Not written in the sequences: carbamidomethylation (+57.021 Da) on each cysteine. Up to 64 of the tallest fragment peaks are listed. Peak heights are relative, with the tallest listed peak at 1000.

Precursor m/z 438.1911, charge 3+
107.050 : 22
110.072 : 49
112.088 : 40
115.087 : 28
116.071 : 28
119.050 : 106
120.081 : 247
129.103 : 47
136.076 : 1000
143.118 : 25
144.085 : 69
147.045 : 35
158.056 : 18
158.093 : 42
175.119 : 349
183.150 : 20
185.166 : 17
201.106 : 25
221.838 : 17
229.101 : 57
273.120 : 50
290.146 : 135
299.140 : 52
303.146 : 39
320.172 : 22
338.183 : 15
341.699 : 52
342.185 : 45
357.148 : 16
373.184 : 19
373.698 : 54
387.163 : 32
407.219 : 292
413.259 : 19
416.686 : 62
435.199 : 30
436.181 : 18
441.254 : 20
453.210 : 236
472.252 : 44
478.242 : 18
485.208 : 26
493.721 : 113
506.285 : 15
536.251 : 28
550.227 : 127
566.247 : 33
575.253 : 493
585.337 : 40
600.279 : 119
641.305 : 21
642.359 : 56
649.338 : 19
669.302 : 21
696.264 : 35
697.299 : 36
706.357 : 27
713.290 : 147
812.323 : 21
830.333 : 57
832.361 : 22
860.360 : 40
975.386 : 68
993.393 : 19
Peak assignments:
ion	m/z
y1 +R	175.119
y2 +D	290.146
y3 +Y	453.210
y4 +F	600.279
y6 +DD	830.333
y7++ +R	493.721
y8++ +Y	575.253
b5	713.290
b5++	357.148
b6 +F	860.360
y1-NH3	158.093
y2-NH3	273.120
y3-H2O	435.199
y3-NH3	436.181
y5-H2O	697.299
y6-H2O	812.323
y7-NH3++	485.208
y8-H2O++	566.247
b5-NH3	696.264
a2	299.140
a6	832.361
internal YR	320.172
internal RDD	387.163
internal YRDD	550.227
imm(R-NH3)	112.088
imm(F)	120.081
imm(Y)	136.076
Possible peptides: {"YYRDDFYDR": "very strong, 99%"}
Molecular formula: C60H77N15O19 | Theoretical neutral mass: 1311.5520 Da | Mass error: -0.4 ppm | Matched intensity: 69% | Backbone bonds with an ion: 7 of 8 | Protein match: RNA-binding protein Raly (RALY, Q9UKM9) | Location: 118-126 | Observed mass: 1311.551 Da

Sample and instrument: Species: Homo sapiens. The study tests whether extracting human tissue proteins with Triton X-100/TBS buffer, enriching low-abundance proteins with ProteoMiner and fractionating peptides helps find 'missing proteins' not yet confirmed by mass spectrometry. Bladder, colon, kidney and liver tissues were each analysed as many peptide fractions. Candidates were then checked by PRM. Sample conditions: material: bladder tissue; method: LC-MS/MS, Q Exactive HF. The technique used to fragment the peptides was HCD.